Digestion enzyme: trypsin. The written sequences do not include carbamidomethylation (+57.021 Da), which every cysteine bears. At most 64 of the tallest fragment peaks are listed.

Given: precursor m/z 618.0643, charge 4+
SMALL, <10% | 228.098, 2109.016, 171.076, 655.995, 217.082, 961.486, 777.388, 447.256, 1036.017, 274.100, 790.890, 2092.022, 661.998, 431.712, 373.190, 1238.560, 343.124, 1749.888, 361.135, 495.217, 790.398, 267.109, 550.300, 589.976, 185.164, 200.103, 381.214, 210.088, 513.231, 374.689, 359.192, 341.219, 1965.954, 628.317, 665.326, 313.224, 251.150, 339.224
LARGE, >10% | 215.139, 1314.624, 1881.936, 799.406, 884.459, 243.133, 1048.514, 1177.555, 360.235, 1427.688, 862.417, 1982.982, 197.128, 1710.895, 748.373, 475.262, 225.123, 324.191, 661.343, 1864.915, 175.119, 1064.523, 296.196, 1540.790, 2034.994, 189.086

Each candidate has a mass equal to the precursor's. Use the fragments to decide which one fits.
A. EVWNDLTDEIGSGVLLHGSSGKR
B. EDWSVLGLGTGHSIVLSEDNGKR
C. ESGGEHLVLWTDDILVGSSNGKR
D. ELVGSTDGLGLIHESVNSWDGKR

Choose D, ELVGSTDGLGLIHESVNSWDGKR.

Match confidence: 0.99
What each peak is:
  175.119 y1
  360.235 y3
  475.262 y4
  661.343 y5
  748.373 y6
  374.689 y6(2+)
  862.417 y7
  431.712 y7(2+)
  961.486 y8
  1048.514 y9
  1177.555 y10
  1314.624 y11
  1427.688 y12
  1540.790 y13
  799.406 y14(2+)
  1710.895 y15
  884.459 y16(2+)
  589.976 y16(3+)
  628.317 y17(3+)
  661.998 y18(3+)
  1036.017 y19(2+)
  1064.523 y20(2+)
  243.133 b2
  790.398 y14-H2O(2+)
  790.890 y14-NH3(2+)
  1749.888 y16-H2O
  1864.915 y17-H2O
  1965.954 y18-H2O
  225.123 b2-H2O
  324.191 b3-H2O
  381.214 b4-H2O
  215.139 a2
  171.076 internal-ST-H2O
  189.086 internal-ST
  217.082 internal-TD
  251.150 internal-IH
  267.109 internal-HE
  341.219 internal-GLGL
  361.135 internal-GSTD